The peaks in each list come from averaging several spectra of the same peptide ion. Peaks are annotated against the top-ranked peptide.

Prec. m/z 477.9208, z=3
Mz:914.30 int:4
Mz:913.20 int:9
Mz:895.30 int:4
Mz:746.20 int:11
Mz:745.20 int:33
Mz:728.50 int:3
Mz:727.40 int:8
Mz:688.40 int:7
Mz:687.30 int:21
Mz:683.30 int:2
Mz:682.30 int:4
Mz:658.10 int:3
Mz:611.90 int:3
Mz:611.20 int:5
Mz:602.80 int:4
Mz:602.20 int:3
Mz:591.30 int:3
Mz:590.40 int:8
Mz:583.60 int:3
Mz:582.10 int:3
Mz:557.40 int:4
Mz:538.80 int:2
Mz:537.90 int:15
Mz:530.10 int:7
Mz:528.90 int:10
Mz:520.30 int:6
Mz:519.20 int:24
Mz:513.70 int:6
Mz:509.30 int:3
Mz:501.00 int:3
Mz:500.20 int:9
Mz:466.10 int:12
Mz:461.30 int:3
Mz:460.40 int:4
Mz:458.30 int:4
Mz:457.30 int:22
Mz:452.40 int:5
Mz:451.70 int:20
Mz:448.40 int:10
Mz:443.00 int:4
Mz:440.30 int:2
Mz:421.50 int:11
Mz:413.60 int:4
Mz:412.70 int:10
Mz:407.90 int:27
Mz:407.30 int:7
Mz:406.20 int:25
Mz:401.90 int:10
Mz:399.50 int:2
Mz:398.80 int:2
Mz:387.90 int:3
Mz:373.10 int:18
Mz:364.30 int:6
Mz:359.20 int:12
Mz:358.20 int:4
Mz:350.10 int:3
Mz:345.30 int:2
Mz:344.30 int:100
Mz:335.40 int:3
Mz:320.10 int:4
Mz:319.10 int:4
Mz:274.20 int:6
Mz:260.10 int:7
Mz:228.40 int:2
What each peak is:
m/z 319.10: y(3)
m/z 344.30: y(7)²⁺
m/z 358.20: b(3)
m/z 359.20: y(11)³⁺
m/z 373.10: b(7)²⁺
m/z 406.20: y(4)
m/z 407.30: y(4) 13C
m/z 407.90: y(12)³⁺
m/z 412.70: b(8)-H2O²⁺
m/z 421.50: b(8)²⁺
m/z 448.40: b(9)-H2O²⁺
m/z 451.70: y(9)²⁺
m/z 457.30: b(9)²⁺
m/z 500.20: y(10)-H2O²⁺
m/z 509.30: y(10)²⁺
m/z 513.70: b(10)²⁺
m/z 519.20: y(5)
m/z 520.30: y(5) 13C
m/z 528.90: y(11)-H2O²⁺
m/z 537.90: y(11)²⁺
m/z 590.40: y(6)
m/z 591.30: y(6) 13C
m/z 611.20: y(12)²⁺
m/z 658.10: b(6)
m/z 687.30: y(7)
m/z 688.40: y(7) 13C
m/z 745.20: b(7)
m/z 746.20: b(7) 13C
m/z 913.20: b(9)
m/z 914.30: b(9) 13C
Matches:
  E[Glu->pyro-Glu]VFGDKSPAISATK, probability 0.99
Chemical formula: C64H102N16O21; Share of listed intensity explained: 76%; Backbone bonds with an ion: 10 of 13; Protein match: 3-oxoacyl-[acyl-carrier-protein] synthase 1 (fabB, P0A953); Residues the ladder does not order: E1-V2, A12-K14

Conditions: Source organism: Escherichia coli. These are CID spectra. Expect fragment mass errors of up to 0.5 m/z.